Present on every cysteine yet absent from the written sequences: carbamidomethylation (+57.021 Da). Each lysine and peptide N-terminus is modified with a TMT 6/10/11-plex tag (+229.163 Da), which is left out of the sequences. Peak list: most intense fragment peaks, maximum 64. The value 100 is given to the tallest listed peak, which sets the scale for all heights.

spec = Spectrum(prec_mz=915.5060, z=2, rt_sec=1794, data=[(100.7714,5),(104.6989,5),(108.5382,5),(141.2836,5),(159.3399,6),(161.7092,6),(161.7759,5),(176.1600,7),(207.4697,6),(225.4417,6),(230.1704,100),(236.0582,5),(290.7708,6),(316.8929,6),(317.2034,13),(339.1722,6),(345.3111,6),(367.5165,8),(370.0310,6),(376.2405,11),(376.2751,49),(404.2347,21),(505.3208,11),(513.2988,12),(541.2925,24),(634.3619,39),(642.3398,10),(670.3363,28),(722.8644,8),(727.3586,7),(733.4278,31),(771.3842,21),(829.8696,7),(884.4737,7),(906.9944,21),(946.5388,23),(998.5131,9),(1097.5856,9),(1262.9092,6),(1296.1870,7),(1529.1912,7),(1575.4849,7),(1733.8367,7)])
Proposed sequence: SSHETLNVVEEK
Confidence: 99%
Close rivals: none
Modifications: only the fixed ones; Precursor error: +2.1 ppm; Intensity explained: 74%; Bonds covered: 11 of 11; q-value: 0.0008; Organism: Mus musculus; Neutral mass: 1828.997 Da; Residues whose order the peaks leave open: none
Assigned peaks: 376.28 (y1); 505.32 (y2); 634.36 (y3); 733.43 (y4); 946.54 (y6); 317.20 (b1); 404.23 (b2); 541.29 (b3); 670.34 (b4); 771.38 (b5); 884.47 (b6); 998.51 (b7); 1097.59 (b8); 376.24 (a2); 513.30 (a3); 642.34 (a4); 906.99 (precursor-NH3++); 230.17 (cleaved tag)

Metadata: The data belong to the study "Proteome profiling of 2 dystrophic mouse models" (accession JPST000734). The sample originates from Mus musculus. Conditions of this sample: strain: C57BL/6 background; material: tibialis anterior muscle; health: mixed: healthy and Duchenne muscular dystrophy models; time: 16 weeks of age; multiplexed genotypes: wild type, mdx, mdx52 (3 mice each); fraction: IEF fraction 71. Digestion protease: trypsin. Fragmentation by HCD; spectra measured on Q Exactive.